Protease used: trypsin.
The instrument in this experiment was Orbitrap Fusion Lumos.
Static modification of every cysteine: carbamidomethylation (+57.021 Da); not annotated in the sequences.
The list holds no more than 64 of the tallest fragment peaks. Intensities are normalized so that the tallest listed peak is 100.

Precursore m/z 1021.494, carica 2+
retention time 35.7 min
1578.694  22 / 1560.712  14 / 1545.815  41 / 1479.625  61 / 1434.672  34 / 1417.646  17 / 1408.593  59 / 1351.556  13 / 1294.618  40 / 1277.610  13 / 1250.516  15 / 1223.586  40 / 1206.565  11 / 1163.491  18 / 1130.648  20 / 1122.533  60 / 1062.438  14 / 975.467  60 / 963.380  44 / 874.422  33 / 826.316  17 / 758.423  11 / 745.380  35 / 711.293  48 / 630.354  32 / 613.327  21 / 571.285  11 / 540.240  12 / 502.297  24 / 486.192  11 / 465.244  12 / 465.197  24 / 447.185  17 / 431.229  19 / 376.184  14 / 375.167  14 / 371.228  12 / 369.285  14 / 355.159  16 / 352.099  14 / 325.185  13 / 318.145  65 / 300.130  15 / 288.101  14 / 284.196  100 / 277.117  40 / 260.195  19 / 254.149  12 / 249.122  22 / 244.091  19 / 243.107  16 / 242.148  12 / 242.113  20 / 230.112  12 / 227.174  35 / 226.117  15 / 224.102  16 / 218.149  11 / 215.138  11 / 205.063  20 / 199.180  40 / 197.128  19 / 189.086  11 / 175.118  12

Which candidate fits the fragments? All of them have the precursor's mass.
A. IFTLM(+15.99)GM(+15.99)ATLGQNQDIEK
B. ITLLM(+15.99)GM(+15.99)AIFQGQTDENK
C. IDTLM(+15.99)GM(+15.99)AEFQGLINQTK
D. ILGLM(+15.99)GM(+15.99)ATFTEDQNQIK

Pick D, ILGLM(+15.99)GM(+15.99)ATFTEDQNQIK. Series b and y, matched ions: 1 for A, 1 for B, 0 for C and 11 for D.

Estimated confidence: firm
Fragment assignments:
| m/z | ion |
|---|---|
| 260.20 | y_2+ |
| 502.30 | y_4+ |
| 630.35 | y_5+ |
| 745.38 | y_6+ |
| 874.42 | y_7+ |
| 975.47 | y_8+ |
| 1122.53 | y_9+ |
| 1223.59 | y_10+ |
| 1294.62 | y_11+ |
| 227.17 | b_2+ |
| 284.20 | b_3+ |
| 371.23 | y_3-NH3+ |
| 613.33 | y_5-NH3+ |
| 1206.57 | y_10-NH3+ |
| 1434.67 | y_13-CH4SO+ |
| 199.18 | a_2+ |
| 318.15 | int GLM(+15.99) |
| 352.10 | int M(+15.99)GM(+15.99) |
| 375.17 | int GLM(+15.99)G |
| 431.23 | int LGLM(+15.99) |
| 486.19 | int DQNQ |